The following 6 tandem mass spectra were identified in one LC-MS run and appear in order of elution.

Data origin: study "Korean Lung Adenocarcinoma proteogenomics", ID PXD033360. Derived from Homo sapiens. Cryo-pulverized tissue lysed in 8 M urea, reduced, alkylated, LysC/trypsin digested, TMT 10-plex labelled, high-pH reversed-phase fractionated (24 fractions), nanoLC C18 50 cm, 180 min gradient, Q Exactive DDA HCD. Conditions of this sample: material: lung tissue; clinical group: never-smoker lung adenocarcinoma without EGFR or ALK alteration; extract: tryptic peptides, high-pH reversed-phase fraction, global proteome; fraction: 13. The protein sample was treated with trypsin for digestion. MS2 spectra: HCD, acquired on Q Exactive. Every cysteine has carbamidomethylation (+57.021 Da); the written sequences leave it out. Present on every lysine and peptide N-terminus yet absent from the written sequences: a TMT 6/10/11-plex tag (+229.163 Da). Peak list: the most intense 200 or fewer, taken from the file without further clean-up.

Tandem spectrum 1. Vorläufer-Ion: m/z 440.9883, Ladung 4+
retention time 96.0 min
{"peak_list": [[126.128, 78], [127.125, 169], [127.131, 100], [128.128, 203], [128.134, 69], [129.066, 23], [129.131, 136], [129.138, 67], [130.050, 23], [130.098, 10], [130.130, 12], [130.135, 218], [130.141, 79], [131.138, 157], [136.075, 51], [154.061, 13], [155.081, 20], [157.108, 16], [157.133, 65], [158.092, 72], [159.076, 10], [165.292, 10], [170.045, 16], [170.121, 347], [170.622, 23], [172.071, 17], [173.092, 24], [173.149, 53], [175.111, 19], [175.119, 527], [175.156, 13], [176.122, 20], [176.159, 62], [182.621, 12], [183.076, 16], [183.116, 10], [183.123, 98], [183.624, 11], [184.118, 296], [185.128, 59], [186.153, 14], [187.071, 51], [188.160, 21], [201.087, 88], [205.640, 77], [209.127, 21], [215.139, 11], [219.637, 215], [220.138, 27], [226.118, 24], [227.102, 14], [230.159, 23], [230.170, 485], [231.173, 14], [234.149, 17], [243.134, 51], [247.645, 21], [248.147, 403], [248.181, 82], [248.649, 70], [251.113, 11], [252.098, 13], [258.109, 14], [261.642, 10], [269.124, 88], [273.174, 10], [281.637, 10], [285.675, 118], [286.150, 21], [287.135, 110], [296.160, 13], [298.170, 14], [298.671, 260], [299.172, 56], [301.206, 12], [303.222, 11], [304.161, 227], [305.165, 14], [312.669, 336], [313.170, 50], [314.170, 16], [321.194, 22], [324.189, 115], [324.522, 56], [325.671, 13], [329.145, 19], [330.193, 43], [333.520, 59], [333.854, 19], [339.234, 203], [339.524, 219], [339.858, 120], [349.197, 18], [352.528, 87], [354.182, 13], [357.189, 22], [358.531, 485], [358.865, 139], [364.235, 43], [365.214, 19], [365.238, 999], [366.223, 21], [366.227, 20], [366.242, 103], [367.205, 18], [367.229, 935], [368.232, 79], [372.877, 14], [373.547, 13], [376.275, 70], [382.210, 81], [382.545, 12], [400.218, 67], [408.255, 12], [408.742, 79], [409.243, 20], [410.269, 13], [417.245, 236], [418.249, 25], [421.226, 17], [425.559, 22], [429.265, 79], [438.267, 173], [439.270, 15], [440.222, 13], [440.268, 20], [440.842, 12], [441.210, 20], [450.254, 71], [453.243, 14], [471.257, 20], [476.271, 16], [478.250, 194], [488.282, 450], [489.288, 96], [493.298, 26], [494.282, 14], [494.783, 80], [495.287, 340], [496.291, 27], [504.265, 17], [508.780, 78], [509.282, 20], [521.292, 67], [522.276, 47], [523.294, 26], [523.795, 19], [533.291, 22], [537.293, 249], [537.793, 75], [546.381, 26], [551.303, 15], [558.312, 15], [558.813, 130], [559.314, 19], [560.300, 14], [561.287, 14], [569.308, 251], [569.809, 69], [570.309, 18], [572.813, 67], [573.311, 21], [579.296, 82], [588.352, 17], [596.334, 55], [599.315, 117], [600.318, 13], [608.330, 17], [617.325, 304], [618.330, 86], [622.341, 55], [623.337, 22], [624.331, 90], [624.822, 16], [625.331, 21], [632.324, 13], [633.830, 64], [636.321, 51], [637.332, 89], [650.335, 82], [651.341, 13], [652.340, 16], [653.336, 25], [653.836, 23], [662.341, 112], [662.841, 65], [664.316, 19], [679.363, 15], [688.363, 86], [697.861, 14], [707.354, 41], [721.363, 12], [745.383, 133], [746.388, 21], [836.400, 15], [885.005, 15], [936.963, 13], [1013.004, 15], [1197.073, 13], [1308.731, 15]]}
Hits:
- HAGTPLYLGATAGM[Oxidation]R | 0.85
Theoretical neutral mass: 1759.9242 Da | Explained intensity: 38% | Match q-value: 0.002 | Source protein: Ectonucleoside triphosphate diphosphohydrolase 2 (ENTPD2, Q9Y5L3) | Protein positions: 112-126 | Organism: Homo sapiens
Fragment ions: 175.119 = y1 | 633.830 = y12++ | 662.341 = y13++ | 697.861 = y14++ | 367.229 = b1 | 184.118 = b1++ | 438.267 = b2 | 219.637 = b2++ | 495.287 = b3 | 248.147 = b3++ | 596.334 = b4 | 298.671 = b4++ | 157.108 = y1-H2O | 158.092 = y1-NH3 | 624.822 = y12-H2O++ | 653.336 = y13-H2O++ | 476.271 = b7-H2O++ | 339.234 = a1 | 410.269 = a2 | 136.075 = immonium Y | 230.170 = tag ion | 126.128 = tag reporter | 127.125 = tag reporter | 127.131 = tag reporter | 128.128 = tag reporter | 128.134 = tag reporter | 129.131 = tag reporter | 129.138 = tag reporter | 130.130 = tag reporter | 130.135 = tag reporter | 130.141 = tag reporter | 131.138 = tag reporter | 176.122 = y1 iso1 | 220.138 = b2++ iso1 | 231.173 = tag ion iso1 | 248.649 = b3++ iso1 | 299.172 = b4++ iso1 | 368.232 = b1 iso1 | 439.270 = b2 iso1 | 496.291 = b3 iso1 | 653.836 = y13-H2O++ iso1 | 662.841 = y13++ iso1

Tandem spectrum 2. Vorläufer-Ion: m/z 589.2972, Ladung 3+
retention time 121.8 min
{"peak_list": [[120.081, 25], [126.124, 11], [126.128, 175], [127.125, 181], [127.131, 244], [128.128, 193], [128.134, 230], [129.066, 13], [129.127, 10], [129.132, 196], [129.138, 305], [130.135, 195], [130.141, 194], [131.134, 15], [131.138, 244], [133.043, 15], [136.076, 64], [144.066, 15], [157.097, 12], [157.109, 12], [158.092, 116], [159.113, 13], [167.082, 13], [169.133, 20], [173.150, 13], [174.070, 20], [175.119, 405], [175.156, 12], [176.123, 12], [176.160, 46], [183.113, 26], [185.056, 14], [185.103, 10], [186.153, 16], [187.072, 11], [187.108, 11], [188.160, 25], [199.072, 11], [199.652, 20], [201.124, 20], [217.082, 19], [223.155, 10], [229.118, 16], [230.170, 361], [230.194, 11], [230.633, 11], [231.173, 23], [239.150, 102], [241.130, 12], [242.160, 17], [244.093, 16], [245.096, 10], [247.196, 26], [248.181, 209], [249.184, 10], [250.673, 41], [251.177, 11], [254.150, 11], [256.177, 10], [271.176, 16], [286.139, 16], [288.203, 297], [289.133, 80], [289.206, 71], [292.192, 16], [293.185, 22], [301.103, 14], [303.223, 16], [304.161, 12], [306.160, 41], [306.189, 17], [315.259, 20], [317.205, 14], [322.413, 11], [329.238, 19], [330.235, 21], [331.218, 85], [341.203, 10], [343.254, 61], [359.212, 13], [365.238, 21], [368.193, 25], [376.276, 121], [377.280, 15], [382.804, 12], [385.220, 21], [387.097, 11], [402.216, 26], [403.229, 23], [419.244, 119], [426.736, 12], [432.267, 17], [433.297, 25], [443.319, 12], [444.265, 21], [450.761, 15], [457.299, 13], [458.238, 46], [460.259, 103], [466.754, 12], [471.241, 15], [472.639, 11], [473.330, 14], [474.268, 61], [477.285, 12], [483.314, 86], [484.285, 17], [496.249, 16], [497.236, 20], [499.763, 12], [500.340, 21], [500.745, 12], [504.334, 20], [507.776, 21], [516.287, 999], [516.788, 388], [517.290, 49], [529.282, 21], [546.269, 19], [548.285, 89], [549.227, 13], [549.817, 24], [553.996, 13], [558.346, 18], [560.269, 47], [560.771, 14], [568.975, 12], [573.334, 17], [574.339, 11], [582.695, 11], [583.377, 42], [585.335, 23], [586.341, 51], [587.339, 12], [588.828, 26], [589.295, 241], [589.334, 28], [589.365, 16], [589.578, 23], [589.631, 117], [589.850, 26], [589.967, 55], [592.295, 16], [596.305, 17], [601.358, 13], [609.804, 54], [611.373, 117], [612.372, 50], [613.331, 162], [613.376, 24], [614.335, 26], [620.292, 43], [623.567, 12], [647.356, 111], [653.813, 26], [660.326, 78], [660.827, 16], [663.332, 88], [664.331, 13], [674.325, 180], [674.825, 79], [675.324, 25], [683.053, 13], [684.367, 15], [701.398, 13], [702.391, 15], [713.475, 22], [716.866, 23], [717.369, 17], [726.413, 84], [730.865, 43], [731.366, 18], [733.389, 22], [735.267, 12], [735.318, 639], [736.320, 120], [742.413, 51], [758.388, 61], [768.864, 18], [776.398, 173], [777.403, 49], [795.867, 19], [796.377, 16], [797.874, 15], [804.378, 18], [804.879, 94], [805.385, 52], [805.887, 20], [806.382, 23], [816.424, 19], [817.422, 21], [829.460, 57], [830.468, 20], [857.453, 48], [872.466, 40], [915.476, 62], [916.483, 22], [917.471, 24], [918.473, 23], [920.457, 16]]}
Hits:
- TECDVREVELMR | 0.99
Theoretical neutral mass: 1764.8701 Da | Explained intensity: 63% | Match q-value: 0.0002 | Source protein: Coronin-7 (CORO7, P57737) | Protein positions: 788-799 | Organism: Homo sapiens
Fragment ions: 175.119 = y1 | 306.160 = y2 | 419.244 = y3 | 548.285 = y4 | 647.356 = y5 | 776.398 = y6 | 466.754 = y7++ | 516.287 = y8++ | 653.813 = y10++ | 331.218 = b1 | 460.259 = b2 | 620.292 = b3 | 735.318 = b4 | 560.269 = b7++ | 609.804 = b8++ | 674.325 = b9++ | 730.865 = b10++ | 157.109 = y1-H2O | 158.092 = y1-NH3 | 289.133 = y2-NH3 | 402.216 = y3-NH3 | 758.388 = y6-H2O | 915.476 = y7-NH3 | 458.238 = y7-NH3++ | 507.776 = y8-NH3++ | 303.223 = a1 | 432.267 = a2 | 592.295 = a3 | 589.295 = precursor+++ | 201.124 = internal-EV-CO | 229.118 = internal-EV | 256.177 = internal-VR | 385.220 = internal-VRE | 484.285 = internal-VREV | 133.043 = immonium C(cam) | 230.170 = tag ion | 126.124 = tag reporter | 126.128 = tag reporter | 127.125 = tag reporter | 127.131 = tag reporter | 128.128 = tag reporter | 128.134 = tag reporter | 129.127 = tag reporter | 129.132 = tag reporter | 129.138 = tag reporter | 130.135 = tag reporter | 130.141 = tag reporter | 131.134 = tag reporter | 131.138 = tag reporter | 176.123 = y1 iso1 | 231.173 = tag ion iso1 | 516.788 = y8++ iso1 | 517.290 = y8++ iso2 | 560.771 = b7++ iso1 | 674.825 = b9++ iso1 | 675.324 = b9++ iso2 | 731.366 = b10++ iso1 | 736.320 = b4 iso1 | 777.403 = y6 iso1 | 916.483 = y7-NH3 iso1

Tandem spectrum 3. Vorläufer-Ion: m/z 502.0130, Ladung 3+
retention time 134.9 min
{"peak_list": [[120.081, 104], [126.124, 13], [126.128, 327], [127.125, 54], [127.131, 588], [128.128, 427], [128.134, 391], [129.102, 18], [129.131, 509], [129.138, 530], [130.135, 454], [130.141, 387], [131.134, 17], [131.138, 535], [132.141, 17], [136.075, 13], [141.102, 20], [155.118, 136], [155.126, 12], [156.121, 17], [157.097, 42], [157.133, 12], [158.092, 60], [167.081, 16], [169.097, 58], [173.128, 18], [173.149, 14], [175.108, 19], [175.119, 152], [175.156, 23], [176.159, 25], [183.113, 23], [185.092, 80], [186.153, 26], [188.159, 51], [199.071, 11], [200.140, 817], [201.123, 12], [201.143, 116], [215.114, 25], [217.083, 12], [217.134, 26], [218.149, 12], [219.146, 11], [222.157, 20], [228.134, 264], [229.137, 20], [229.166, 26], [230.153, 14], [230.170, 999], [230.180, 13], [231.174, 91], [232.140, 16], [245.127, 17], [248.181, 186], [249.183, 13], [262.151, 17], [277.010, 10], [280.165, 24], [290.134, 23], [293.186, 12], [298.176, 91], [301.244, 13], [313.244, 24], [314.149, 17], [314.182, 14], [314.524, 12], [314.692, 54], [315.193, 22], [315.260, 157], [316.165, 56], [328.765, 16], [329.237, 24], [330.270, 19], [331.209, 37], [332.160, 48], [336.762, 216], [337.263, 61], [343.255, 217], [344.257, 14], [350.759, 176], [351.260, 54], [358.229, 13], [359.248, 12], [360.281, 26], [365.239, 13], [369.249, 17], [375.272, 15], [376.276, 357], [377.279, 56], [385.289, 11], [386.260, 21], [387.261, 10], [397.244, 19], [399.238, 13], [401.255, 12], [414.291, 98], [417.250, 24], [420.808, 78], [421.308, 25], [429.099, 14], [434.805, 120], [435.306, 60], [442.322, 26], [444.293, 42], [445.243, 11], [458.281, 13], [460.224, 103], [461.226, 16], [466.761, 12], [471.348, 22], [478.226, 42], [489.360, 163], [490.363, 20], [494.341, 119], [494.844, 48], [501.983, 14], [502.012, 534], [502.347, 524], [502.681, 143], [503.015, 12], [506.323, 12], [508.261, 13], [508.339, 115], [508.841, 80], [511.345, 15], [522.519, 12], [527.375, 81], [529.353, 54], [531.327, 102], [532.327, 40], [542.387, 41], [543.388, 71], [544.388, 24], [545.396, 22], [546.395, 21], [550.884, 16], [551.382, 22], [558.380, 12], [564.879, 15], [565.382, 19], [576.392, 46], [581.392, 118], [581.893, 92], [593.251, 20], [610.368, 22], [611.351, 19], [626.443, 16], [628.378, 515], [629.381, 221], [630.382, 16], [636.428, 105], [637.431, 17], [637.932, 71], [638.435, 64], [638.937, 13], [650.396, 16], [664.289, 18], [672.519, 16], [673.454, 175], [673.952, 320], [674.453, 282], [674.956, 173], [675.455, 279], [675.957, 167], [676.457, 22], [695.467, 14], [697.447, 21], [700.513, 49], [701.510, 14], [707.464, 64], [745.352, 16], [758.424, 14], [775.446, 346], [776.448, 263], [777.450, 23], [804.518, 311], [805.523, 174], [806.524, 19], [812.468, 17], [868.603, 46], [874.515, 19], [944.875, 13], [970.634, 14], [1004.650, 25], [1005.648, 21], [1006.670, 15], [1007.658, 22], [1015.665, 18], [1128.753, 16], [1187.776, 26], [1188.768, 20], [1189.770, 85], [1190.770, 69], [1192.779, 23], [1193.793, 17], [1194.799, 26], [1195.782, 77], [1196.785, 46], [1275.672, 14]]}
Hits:
- LKPAFIK | 0.90
Theoretical neutral mass: 1503.0157 Da | Explained intensity: 53%
Fragment ions: 376.276 = y1 | 489.360 = y2 | 636.428 = y3 | 707.464 = y4 | 804.518 = y5 | 581.392 = y6++ | 343.255 = b1 | 700.513 = b2 | 350.759 = b2++ | 868.603 = b4 | 434.805 = b4++ | 1015.665 = b5 | 508.339 = b5++ | 1128.753 = b6 | 564.879 = b6++ | 359.248 = y1-NH3 | 471.348 = y2-H2O | 315.260 = a1 | 672.519 = a2 | 502.012 = precursor+++ | 316.165 = internal-PAF | 120.081 = immonium F | 230.170 = tag ion | 126.124 = tag reporter | 126.128 = tag reporter | 127.125 = tag reporter | 127.131 = tag reporter | 128.128 = tag reporter | 128.134 = tag reporter | 129.131 = tag reporter | 129.138 = tag reporter | 130.135 = tag reporter | 130.141 = tag reporter | 131.134 = tag reporter | 131.138 = tag reporter | 132.141 = tag reporter iso1 | 231.174 = tag ion iso1 | 344.257 = b1 iso1 | 351.260 = b2++ iso1 | 377.279 = y1 iso1 | 435.306 = b4++ iso1 | 490.363 = y2 iso1 | 502.347 = precursor+++ iso1 | 502.681 = precursor+++ iso2 | 503.015 = precursor+++ iso3 | 508.841 = b5++ iso1 | 565.382 = b6++ iso1 | 581.893 = y6++ iso1 | 637.431 = y3 iso1 | 805.523 = y5 iso1 | 806.524 = y5 iso2

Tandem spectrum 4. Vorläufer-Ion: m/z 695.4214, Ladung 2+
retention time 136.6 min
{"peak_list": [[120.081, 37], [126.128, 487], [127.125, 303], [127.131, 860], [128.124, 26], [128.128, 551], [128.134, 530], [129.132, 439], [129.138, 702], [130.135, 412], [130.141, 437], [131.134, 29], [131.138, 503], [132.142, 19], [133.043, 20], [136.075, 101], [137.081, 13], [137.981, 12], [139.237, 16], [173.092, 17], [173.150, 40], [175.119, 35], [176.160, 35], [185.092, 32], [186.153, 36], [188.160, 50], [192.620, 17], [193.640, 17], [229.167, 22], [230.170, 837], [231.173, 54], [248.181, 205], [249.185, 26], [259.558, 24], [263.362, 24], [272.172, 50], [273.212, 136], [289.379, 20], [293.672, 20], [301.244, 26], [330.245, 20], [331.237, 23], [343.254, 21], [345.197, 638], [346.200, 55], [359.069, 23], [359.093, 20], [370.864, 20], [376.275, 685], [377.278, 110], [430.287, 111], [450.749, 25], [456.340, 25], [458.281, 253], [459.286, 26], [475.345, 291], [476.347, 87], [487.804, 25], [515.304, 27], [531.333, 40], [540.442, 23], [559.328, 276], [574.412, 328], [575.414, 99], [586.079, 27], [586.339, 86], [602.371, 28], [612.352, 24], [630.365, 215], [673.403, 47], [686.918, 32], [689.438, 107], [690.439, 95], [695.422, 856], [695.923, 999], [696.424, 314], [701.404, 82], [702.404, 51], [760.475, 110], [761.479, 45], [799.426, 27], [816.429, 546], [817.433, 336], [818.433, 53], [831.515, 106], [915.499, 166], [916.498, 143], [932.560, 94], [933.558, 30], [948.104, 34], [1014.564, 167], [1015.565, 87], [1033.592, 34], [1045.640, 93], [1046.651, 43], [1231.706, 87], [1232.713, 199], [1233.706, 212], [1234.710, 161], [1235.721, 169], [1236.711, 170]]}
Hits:
- DLTAADVVK | 0.99
Theoretical neutral mass: 1388.8281 Da | Explained intensity: 85% | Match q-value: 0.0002 | Source protein: RalA-binding protein 1 (RALBP1, Q15311) | Protein positions: 153-161 | Organism: Homo sapiens
Fragment ions: 376.275 = y1 | 475.345 = y2 | 574.412 = y3 | 689.438 = y4 | 760.475 = y5 | 831.515 = y6 | 932.560 = y7 | 1045.640 = y8 | 345.197 = b1 | 458.281 = b2 | 559.328 = b3 | 630.365 = b4 | 701.404 = b5 | 816.429 = b6 | 915.499 = b7 | 1014.564 = b8 | 612.352 = b4-H2O | 430.287 = a2 | 531.333 = a3 | 602.371 = a4 | 673.403 = a5 | 695.422 = precursor++ | 173.092 = internal-TA | 230.170 = tag ion | 126.128 = tag reporter | 127.125 = tag reporter | 127.131 = tag reporter | 128.124 = tag reporter | 128.128 = tag reporter | 128.134 = tag reporter | 129.132 = tag reporter | 129.138 = tag reporter | 130.135 = tag reporter | 130.141 = tag reporter | 131.134 = tag reporter | 131.138 = tag reporter | 132.142 = tag reporter iso1 | 231.173 = tag ion iso1 | 346.200 = b1 iso1 | 377.278 = y1 iso1 | 459.286 = b2 iso1 | 476.347 = y2 iso1 | 575.414 = y3 iso1 | 690.439 = y4 iso1 | 695.923 = precursor++ iso1 | 696.424 = precursor++ iso2 | 702.404 = b5 iso1 | 761.479 = y5 iso1 | 817.433 = b6 iso1 | 818.433 = b6 iso2 | 916.498 = b7 iso1 | 933.558 = y7 iso1 | 1015.565 = b8 iso1 | 1046.651 = y8 iso1

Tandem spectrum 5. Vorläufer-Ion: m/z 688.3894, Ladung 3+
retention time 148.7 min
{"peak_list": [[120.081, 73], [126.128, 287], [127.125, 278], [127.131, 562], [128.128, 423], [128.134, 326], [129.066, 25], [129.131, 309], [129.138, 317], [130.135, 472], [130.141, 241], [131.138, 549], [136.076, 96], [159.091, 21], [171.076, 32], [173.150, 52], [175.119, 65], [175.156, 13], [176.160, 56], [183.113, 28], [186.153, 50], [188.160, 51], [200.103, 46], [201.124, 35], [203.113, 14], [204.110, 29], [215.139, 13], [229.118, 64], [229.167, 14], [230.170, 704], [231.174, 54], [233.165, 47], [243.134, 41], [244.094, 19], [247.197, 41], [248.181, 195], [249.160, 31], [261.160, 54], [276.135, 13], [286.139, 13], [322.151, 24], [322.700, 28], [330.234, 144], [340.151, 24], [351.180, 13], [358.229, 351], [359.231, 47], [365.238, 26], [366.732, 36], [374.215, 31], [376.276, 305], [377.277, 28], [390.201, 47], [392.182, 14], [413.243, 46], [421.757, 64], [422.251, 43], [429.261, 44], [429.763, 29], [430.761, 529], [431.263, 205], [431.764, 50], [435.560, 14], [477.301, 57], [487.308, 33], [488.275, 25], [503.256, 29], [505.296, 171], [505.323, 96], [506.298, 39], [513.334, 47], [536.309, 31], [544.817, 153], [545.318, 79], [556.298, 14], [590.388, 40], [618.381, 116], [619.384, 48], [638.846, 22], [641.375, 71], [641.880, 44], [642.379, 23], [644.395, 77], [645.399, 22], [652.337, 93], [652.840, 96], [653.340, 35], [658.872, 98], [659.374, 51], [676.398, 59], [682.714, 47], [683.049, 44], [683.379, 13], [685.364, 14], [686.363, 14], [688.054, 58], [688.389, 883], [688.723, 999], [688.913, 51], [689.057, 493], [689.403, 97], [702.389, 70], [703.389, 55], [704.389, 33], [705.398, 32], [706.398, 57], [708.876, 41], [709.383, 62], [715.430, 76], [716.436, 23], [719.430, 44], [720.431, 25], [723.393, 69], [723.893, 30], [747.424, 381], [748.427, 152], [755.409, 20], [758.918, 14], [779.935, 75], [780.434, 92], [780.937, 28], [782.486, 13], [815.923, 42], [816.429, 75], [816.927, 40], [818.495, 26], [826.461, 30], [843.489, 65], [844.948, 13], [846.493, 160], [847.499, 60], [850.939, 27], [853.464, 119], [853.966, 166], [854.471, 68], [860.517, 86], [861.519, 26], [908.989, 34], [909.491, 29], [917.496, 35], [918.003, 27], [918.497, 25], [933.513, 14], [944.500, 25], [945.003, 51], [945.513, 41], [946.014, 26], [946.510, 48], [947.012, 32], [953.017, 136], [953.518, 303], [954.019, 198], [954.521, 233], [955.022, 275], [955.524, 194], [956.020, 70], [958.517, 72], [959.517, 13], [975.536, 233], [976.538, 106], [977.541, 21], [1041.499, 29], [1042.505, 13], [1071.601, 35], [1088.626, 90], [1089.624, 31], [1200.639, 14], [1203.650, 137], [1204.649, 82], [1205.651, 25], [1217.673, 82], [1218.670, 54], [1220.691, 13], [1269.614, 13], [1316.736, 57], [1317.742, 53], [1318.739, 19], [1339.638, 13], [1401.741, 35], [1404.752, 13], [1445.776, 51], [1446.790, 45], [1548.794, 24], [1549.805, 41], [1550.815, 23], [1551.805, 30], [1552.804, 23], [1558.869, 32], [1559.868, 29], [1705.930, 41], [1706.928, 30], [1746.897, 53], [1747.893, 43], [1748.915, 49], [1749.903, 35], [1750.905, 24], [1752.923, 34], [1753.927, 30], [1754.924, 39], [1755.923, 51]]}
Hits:
- QFLEVELDQAREK | 0.99
Theoretical neutral mass: 2062.1464 Da | Explained intensity: 72% | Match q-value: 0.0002 | Source protein: Nuclear mitotic apparatus protein 1 (NUMA1, Q14980) | Protein positions: 1463-1475 | Organism: Homo sapiens
Fragment ions: 376.276 = y1 | 505.323 = y2 | 366.732 = y4++ | 860.517 = y5 | 430.761 = y5++ | 488.275 = y6++ | 544.817 = y7++ | 1217.673 = y8 | 1316.736 = y9 | 658.872 = y9++ | 1445.776 = y10 | 723.393 = y10++ | 1705.930 = y12 | 853.464 = y12++ | 358.229 = b1 | 505.296 = b2 | 618.381 = b3 | 747.424 = b4 | 846.493 = b5 | 975.536 = b6 | 1088.626 = b7 | 1203.650 = b8 | 487.308 = y2-H2O | 644.395 = y3-NH3 | 322.700 = y3-NH3++ | 715.430 = y4-NH3 | 843.489 = y5-NH3 | 421.757 = y5-H2O++ | 422.251 = y5-NH3++ | 536.309 = y7-NH3++ | 1200.639 = y8-NH3 | 844.948 = y12-NH3++ | 958.517 = b6-NH3 | 1071.601 = b7-NH3 | 330.234 = a1 | 477.301 = a2 | 590.388 = a3 | 719.430 = a4 | 818.495 = a5 | 682.714 = precursor-NH3+++ | 688.389 = precursor+++ | 200.103 = internal-QA | 201.124 = internal-EV-CO | 215.139 = internal-LE-CO | 229.118 = internal-EV | 233.165 = internal-FL-CO | 243.134 = internal-LE | 244.094 = internal-DQ | 261.160 = internal-FL | 390.201 = internal-FLE | 120.081 = immonium F | 230.170 = tag ion | 126.128 = tag reporter | 127.125 = tag reporter | 127.131 = tag reporter | 128.128 = tag reporter | 128.134 = tag reporter | 129.131 = tag reporter | 129.138 = tag reporter | 130.135 = tag reporter | 130.141 = tag reporter | 131.138 = tag reporter | 231.174 = tag ion iso1 | 359.231 = b1 iso1 | 377.277 = y1 iso1 | 431.263 = y5++ iso1 | 431.764 = y5++ iso2 | 506.298 = b2 iso1 | 545.318 = y7++ iso1 | 619.384 = b3 iso1 | 645.399 = y3-NH3 iso1 | 659.374 = y9++ iso1 | 683.049 = precursor-NH3+++ iso1 | 683.379 = precursor-NH3+++ iso2 | 688.723 = precursor+++ iso1 | 689.057 = precursor+++ iso2 | 716.436 = y4-NH3 iso1 | 720.431 = a4 iso1 | 723.893 = y10++ iso1 | 748.427 = b4 iso1 | 847.499 = b5 iso1 | 853.966 = y12++ iso1 | 854.471 = y12++ iso2 | 861.519 = y5 iso1 | 959.517 = b6-NH3 iso1 | 976.538 = b6 iso1 | 977.541 = b6 iso2 | 1089.624 = b7 iso1 | 1204.649 = b8 iso1 | 1205.651 = b8 iso2 | 1218.670 = y8 iso1 | 1317.742 = y9 iso1 | 1318.739 = y9 iso2 | 1446.790 = y10 iso1 | 1706.928 = y12 iso1

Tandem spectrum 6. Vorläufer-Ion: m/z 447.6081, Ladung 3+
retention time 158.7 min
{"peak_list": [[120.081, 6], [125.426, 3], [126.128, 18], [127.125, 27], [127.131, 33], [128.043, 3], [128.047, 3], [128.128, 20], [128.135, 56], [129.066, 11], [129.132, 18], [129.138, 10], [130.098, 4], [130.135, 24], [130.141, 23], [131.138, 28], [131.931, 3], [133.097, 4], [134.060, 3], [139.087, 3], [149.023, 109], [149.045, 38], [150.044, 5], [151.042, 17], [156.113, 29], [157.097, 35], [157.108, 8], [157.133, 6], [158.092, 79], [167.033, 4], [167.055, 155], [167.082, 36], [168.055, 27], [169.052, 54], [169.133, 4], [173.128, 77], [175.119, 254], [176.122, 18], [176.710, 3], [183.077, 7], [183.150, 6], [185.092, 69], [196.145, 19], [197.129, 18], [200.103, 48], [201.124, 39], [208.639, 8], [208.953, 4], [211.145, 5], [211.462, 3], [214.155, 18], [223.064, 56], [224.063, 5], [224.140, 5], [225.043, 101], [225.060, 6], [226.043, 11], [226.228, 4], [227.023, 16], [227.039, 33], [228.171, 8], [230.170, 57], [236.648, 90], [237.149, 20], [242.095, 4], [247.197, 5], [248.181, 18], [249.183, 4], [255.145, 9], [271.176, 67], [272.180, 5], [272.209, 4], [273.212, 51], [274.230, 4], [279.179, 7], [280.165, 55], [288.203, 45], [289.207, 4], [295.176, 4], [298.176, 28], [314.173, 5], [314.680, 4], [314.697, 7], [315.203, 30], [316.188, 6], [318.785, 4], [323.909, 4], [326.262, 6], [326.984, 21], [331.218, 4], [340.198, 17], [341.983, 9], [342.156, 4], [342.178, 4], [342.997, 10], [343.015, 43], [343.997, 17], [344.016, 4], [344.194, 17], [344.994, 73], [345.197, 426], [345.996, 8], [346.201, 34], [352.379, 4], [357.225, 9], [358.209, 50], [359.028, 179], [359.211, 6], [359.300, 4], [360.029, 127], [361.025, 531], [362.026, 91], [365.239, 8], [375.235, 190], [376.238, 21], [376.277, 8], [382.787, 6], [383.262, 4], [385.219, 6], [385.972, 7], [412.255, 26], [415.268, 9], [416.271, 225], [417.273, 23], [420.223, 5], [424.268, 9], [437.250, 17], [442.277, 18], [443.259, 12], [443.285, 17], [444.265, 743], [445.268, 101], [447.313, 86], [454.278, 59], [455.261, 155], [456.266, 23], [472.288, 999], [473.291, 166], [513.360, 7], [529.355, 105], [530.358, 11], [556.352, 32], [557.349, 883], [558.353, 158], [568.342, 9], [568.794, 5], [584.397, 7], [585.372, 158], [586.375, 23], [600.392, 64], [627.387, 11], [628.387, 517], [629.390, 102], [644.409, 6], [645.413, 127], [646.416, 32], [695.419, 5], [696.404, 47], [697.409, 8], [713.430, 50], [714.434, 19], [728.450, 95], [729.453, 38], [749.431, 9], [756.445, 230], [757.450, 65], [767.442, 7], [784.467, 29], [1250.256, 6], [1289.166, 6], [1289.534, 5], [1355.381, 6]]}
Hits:
- DVLAQLPSLR | 0.99
Theoretical neutral mass: 1339.8026 Da | Explained intensity: 73% | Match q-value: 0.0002 | Source protein: Trophoblast glycoprotein (TPBG, Q13641) | Protein positions: 228-237 | Organism: Homo sapiens
Fragment ions: 175.119 = y1 | 288.203 = y2 | 375.235 = y3 | 472.288 = y4 | 236.648 = y4++ | 585.372 = y5 | 713.430 = y6 | 784.467 = y7 | 345.197 = b1 | 444.265 = b2 | 557.349 = b3 | 628.387 = b4 | 756.445 = b5 | 157.108 = y1-H2O | 158.092 = y1-NH3 | 271.176 = y2-NH3 | 357.225 = y3-H2O | 358.209 = y3-NH3 | 454.278 = y4-H2O | 455.261 = y4-NH3 | 568.342 = y5-NH3 | 695.419 = y6-H2O | 696.404 = y6-NH3 | 767.442 = y7-NH3 | 416.271 = a2 | 529.355 = a3 | 600.392 = a4 | 728.450 = a5 | 157.097 = internal-PS-CO | 167.082 = internal-PS-H2O | 173.128 = internal-SL-CO | 183.150 = internal-LP-CO | 185.092 = internal-PS | 200.103 = internal-AQ | 201.124 = internal-SL | 211.145 = internal-LP | 280.165 = internal-LPS-H2O | 298.176 = internal-LPS | 412.255 = internal-VLAQ | 230.170 = tag ion | 126.128 = tag reporter | 127.125 = tag reporter | 127.131 = tag reporter | 128.128 = tag reporter | 128.135 = tag reporter | 129.132 = tag reporter | 129.138 = tag reporter | 130.135 = tag reporter | 130.141 = tag reporter | 131.138 = tag reporter | 176.122 = y1 iso1 | 237.149 = y4++ iso1 | 272.180 = y2-NH3 iso1 | 289.207 = y2 iso1 | 346.201 = b1 iso1 | 359.211 = y3-NH3 iso1 | 376.238 = y3 iso1 | 417.273 = a2 iso1 | 445.268 = b2 iso1 | 456.266 = y4-NH3 iso1 | 473.291 = y4 iso1 | 530.358 = a3 iso1 | 558.353 = b3 iso1 | 586.375 = y5 iso1 | 629.390 = b4 iso1 | 697.409 = y6-NH3 iso1 | 714.434 = y6 iso1 | 729.453 = a5 iso1 | 757.450 = b5 iso1